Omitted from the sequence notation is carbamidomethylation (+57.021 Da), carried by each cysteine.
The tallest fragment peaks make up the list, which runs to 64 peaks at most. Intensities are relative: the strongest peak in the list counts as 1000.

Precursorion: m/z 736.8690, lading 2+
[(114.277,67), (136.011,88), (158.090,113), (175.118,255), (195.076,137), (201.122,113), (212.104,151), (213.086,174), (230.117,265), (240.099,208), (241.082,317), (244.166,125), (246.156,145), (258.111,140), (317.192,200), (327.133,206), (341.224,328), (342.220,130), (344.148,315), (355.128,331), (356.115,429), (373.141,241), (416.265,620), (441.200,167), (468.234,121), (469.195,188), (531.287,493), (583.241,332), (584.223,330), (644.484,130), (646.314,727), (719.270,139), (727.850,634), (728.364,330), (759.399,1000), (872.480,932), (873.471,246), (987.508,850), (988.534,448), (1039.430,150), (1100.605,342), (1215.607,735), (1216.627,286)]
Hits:
#1 QEDLDLLN(deam)DVAAR [very high]
Chemical formula: C61H101N17O25
Theoretical neutral mass: 1471.7155 Da
Share of listed intensity explained: 69%
Order not fixed by the main ion series: Q1-E2
Fragment ions: 175.118 -> y1; 246.156 -> y2; 317.192 -> y3; 416.265 -> y4; 531.287 -> y5; 646.314 -> y6; 759.399 -> y7; 872.480 -> y8; 987.508 -> y9; 1100.605 -> y10; 1215.607 -> y11; 258.111 -> b2; 373.141 -> b3; 158.090 -> y1-NH3; 240.099 -> b2-H2O; 241.082 -> b2-NH3; 355.128 -> b3-H2O; 469.195 -> b4-NH3; 583.241 -> b5-H2O; 584.223 -> b5-NH3; 230.117 -> a2; 727.850 -> p-H2O 2+

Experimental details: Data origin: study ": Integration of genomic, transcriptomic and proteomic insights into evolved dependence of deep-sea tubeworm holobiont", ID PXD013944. The sample: organism: Paraescarpia echinospica with endosymbiont; material: trophosome; setting: deep-sea cold seep. Proteolysis was carried out with trypsin. The spectra were recorded on LTQ Orbitrap.